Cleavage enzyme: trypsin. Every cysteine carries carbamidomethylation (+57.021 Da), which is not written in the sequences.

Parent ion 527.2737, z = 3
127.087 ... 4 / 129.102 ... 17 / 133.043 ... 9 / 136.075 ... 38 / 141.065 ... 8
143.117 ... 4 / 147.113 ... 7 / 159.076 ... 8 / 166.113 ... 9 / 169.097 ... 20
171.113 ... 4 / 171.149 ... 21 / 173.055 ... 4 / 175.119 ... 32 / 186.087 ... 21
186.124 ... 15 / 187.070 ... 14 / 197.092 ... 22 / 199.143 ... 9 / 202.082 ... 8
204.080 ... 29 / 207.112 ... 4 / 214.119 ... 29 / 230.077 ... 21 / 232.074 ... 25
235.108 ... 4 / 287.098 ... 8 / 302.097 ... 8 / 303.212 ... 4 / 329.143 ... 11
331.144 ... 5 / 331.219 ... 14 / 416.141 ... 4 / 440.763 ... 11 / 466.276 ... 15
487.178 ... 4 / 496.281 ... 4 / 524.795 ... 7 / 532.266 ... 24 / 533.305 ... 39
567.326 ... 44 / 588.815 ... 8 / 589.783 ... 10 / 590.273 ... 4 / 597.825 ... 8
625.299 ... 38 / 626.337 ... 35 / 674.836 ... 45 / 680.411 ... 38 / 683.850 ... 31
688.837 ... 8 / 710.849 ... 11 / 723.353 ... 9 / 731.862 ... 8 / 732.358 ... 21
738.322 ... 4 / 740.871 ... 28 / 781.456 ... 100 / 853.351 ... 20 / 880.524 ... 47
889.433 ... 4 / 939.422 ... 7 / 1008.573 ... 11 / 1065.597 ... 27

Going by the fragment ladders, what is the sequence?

The uncharged mass of the precursor at m/z 527.2737 (3+) is 1578.799 Da.

y ions, from the C-terminus, starting at water plus a proton (19.018):
y1 175.119: +156.101 = R
y2 303.212: +128.093 = K
y3 466.276: +163.064 = Y
y4 567.326: +101.050 = T
y5 680.411: +113.085 = L/I
y6 781.456: +101.045 = T
y7 880.524: +99.068 = V
y8 1008.573: +128.049 = Q
y9 1065.597: +57.024 = G
Step from the final y ion to the whole peptide (MH+): 514.21 = residues left unassigned

Take a proton (1.007) as the start and read the b series from the N-terminus:
b2 214.119: +213.112 = a gap that fits G + R, or N + V (order open)
b3 329.143: +115.024 = D

Joining the ladders at b 329.143 and y 1065.597: 186.07 = a gap that fits W, or A + D, or E + G (order open)

Result: [213.112 Da]D[186.07 Da]GQVTLTYKR, incomplete where a mass is shown. Each L may be isoleucine.

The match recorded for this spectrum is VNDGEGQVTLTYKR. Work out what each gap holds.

213.112 Da is VN, whose residues add up to 213.111.
186.07 Da is GE, whose residues add up to 186.064.
Calculated mass 1578.800 Da; observed 1578.799 Da.

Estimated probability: 99%
Peak annotations: 781.456: y_6+; 880.524: y_7+; 674.836: y_12-H2O++; 567.326: y_4+; 533.305: y_9++; 136.075: imm Y; 680.411: y_5+; 626.337: y_11++; 175.119: y_1+; 683.850: y_12++; 214.119: b_2+; 740.871: y_13++; 1065.597: y_9+; 197.092: b_2-NH3+; 230.077: internal ND; 186.087: internal GQ; 732.358: y_13-NH3++; 186.124: a_2+; 466.276: y_3+; 187.070: internal GE; 329.143: b_3+; 1008.573: y_8+; 440.763: y_7++; 731.862: y_13-H2O++; 588.815: y_10-H2O++; 302.097: internal DGE; 597.825: y_10++; 159.076: internal GE-CO; 202.082: internal ND-CO; 287.098: internal NDG; 524.795: y_9-NH3++; 173.055: internal DG; 496.281: y_8-NH3++; 303.212: y_2+; 416.141: internal NDGE